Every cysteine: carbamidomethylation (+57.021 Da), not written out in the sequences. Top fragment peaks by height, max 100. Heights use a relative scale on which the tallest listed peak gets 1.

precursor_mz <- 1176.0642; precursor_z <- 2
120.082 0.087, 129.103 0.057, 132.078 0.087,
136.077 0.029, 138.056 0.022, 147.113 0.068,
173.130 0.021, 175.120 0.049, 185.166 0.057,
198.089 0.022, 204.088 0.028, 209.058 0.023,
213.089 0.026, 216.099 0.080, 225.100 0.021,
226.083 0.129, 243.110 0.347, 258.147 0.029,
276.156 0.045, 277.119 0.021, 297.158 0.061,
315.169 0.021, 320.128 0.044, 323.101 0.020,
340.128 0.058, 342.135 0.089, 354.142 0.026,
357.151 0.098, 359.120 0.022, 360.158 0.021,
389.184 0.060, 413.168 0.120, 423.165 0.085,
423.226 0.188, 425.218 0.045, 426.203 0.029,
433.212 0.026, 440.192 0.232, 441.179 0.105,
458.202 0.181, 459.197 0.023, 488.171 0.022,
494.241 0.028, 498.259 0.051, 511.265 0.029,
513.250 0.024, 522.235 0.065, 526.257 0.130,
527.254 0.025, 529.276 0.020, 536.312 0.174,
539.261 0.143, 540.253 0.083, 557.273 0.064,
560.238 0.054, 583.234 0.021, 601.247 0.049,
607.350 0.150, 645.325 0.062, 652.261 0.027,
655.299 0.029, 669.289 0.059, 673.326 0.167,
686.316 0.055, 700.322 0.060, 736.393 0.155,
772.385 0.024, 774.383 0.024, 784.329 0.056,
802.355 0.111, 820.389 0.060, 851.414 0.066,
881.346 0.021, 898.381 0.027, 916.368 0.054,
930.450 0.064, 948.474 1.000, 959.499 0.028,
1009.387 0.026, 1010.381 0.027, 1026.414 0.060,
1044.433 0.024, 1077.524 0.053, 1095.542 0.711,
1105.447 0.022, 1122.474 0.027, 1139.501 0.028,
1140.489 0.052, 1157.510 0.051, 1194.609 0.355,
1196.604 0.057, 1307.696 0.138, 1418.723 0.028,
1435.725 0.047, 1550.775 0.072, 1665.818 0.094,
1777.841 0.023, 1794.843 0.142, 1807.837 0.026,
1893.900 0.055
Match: NQNTVEDDQIVFPDEALFEK
Assignment confidence: high, 99%
Modifications: none
Elemental formula: C103H155N25O38
Calculated monoisotopic mass: 2350.0965 Da
Mass error: +7.4 ppm
Share of listed intensity explained: 78%
Bond coverage: 18 of 19
Fragment assignments: 120.08 (immonium F) | 129.10 (y1-H2O) | 147.11 (y1) | 198.09 (internal NT-H2O) | 213.09 (internal PD) | 216.10 (internal NT) | 225.10 (b2-H2O) | 226.08 (b2-NH3) | 243.11 (b2) | 258.15 (y2-H2O) | 276.16 (y2) | 277.12 (internal FE) | 297.16 (internal NTV-H2O) | 315.17 (internal NTV) | 340.13 (b3-NH3) | 357.15 (b3) | 359.12 (internal DDQ) | 360.16 (internal FPD) | 413.17 (internal PDEA) | 423.23 (y3) | 440.19 (b4-H2O) | 441.18 (b4-NH3) | 458.20 (b4) | 526.26 (internal PDEAL) | 529.28 (a5) | 536.31 (y4) | 539.26 (b5-H2O) | 540.25 (b5-NH3) | 557.27 (b5) | 607.35 (y5) | 669.29 (b6-NH3) | 673.33 (internal PDEALF) | 686.32 (b6) | 736.39 (y6) | 784.33 (b7-NH3) | 851.41 (y7) | 916.37 (b8) | 930.45 (y8-H2O) | 948.47 (y8) | 1026.41 (b9-H2O) | 1044.43 (b9) | 1077.52 (y9-H2O) | 1095.54 (y9) | 1139.50 (b10-H2O) | 1140.49 (b10-NH3) | 1157.51 (b10) | 1194.61 (y10) | 1307.70 (y11) | 1418.72 (y12-NH3) | 1550.78 (y13) | 1665.82 (y14) | 1777.84 (y15-NH3) | 1794.84 (y15) | 1893.90 (y16)

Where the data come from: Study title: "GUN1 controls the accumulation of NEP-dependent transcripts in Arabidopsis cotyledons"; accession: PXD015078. Sampled organism(s): Arabidopsis thaliana. Experimental condition: strain: Col-0; genotype: wild type; material: seedlings (cotyledons); treatment: lincomycin; time: 6 days after sowing; extract: soluble protein fraction. Proteolytic enzyme: trypsin. The mass spectrometer was Q Exactive.